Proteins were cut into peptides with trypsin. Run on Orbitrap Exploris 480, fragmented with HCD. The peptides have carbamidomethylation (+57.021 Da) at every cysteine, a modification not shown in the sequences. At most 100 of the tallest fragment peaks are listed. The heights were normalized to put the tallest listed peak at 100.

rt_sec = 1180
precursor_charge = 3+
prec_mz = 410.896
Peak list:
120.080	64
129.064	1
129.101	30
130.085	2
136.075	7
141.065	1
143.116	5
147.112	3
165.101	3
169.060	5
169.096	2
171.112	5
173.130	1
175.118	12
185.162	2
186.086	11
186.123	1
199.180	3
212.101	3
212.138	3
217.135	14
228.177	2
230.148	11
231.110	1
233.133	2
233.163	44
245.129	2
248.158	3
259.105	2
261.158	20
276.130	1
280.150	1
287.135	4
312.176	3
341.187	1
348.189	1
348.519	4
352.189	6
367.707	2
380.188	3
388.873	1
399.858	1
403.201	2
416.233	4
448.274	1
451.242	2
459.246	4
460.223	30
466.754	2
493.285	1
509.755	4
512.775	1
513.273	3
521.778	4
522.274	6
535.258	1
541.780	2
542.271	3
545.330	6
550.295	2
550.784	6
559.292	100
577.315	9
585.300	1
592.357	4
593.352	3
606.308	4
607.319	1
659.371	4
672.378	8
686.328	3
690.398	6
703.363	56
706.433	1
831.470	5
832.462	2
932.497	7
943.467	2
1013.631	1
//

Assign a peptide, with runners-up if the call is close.
LGQTKPFFHR 0.99

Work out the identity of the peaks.
m/z 120.080: immonium F
m/z 143.116: a2
m/z 171.112: b2
m/z 175.118: y1
m/z 186.086: internal-GQ
m/z 212.138: internal-TK-H2O
m/z 230.148: internal-TK
m/z 245.129: internal-PF
m/z 287.135: internal-GQT
m/z 312.176: y2
m/z 352.189: y5++
m/z 416.233: y6++
m/z 451.242: b8-H2O++
m/z 459.246: y3
m/z 466.754: y7++
m/z 521.778: y8-H2O++
m/z 522.274: y8-NH3++
m/z 550.295: y9-H2O++
m/z 550.784: y9-NH3++
m/z 559.292: y9++
m/z 606.308: y4
m/z 686.328: y5-NH3
m/z 703.363: y5
m/z 831.470: y6
m/z 932.497: y7

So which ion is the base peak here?
m/z 559.292 is labelled y9++, which refers to the last 9 residues (GQTKPFFHR), charge 2+.

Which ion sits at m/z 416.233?
That's y6++ at m/z 416.233, in other words the last 6 residues (KPFFHR), charge 2+.